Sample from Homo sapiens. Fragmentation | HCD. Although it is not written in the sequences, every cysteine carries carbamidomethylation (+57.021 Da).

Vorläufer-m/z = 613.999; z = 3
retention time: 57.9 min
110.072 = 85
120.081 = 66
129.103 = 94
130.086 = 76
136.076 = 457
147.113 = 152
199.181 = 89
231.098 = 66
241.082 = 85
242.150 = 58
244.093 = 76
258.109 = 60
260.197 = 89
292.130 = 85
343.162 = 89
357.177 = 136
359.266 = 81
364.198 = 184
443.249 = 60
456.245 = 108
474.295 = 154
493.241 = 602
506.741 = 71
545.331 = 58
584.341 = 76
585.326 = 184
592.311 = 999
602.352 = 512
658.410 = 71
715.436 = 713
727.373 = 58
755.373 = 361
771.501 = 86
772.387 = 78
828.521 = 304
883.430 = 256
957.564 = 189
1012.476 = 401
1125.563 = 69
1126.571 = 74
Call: [+42.0106]-AIHEVYQELIQDVLK (confidence 0.99)
Calculated monoisotopic mass: 1838.9778 Da
Cleavages seen: 12 of 14
From protein: Differentially expressed in FDCP 6 homolog (DEF6, Q9H4E7)
Residues: 205-219
Species: Homo sapiens
Measured neutral mass: 1838.975 Da
Labelled peaks: imm(H) 110.07, y1-18 129.10, y1-17 130.09, imm(Y) 136.08, y1 147.11, internal-IQ 242.15, internal-QD 244.09, internal-QE 258.11, y2 260.20, internal-YQ 292.13, internal-QDV 343.16, internal-IQD 357.18, y3 359.27, b3 364.20, internal-IQDV 456.25, y4 474.30, b4 493.24, b8(2+) 506.74, y5-18 584.34, y5-17 585.33, b5 592.31, y5 602.35, y6 715.44, b6 755.37, y7 828.52, b7 883.43, y8 957.56, b8 1012.48, b9 1125.56, b9 isotope 1126.57